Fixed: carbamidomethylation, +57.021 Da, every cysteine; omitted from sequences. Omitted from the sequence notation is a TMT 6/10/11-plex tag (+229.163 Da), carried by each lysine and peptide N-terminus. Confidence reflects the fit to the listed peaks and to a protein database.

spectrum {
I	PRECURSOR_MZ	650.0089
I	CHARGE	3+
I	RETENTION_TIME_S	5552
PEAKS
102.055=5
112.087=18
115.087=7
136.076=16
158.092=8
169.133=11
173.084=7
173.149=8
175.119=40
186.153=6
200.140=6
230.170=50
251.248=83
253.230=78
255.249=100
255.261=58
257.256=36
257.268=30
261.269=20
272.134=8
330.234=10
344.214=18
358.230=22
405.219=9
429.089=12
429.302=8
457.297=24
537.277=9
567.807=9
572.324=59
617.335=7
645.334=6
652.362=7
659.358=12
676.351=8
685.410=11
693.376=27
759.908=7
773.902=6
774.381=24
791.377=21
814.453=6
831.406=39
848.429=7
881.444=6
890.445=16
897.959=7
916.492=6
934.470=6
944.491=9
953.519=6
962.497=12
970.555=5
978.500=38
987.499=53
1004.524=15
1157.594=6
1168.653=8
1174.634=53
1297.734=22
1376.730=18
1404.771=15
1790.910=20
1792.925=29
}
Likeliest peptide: QVSDDGLPVDRFNTR
Confidence in the match: 98%
Mods: only the fixed ones; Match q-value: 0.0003; Order not shown by the fragments: S3-D4, P8-D10, F12-T14
Fragment matches: 175.119: y1 | 537.277: y4 | 693.376: y5 | 1004.524: y8 | 1174.634: y10 | 645.334: y11^2+ | 358.230: b1 | 457.297: b2 | 659.358: b4 | 774.381: b5 | 831.406: b6 | 944.491: b7 | 158.092: y1-17 | 676.351: y5-17 | 791.377: y6-17 | 890.445: y7-17 | 987.499: y8-17 | 330.234: a1 | 429.302: a2 | 916.492: a7 | 112.087: immonium R-17 | 230.170: whole tag
Likely also present: NLDIERPTYTNLNR/3 at m/z 650.02, with 572.324: b3 | 617.335: y5 | 685.410: b4 | 814.453: b5 | 881.444: y7 | 970.555: b6 | 978.500: y8 | 1168.653: b8 | 1376.730: y11

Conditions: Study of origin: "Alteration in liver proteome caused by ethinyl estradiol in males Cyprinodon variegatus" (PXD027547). The specimen is from Cyprinodon variegatus. Sample details: run type: fraction series; material: liver; sex: male; TMT mix: 5 ethinyl estradiol 100 ng/L pools and 5 solvent control (DMSO) pools; time: 7 days exposure. Protease used: trypsin. Run on LTQ Orbitrap Elite.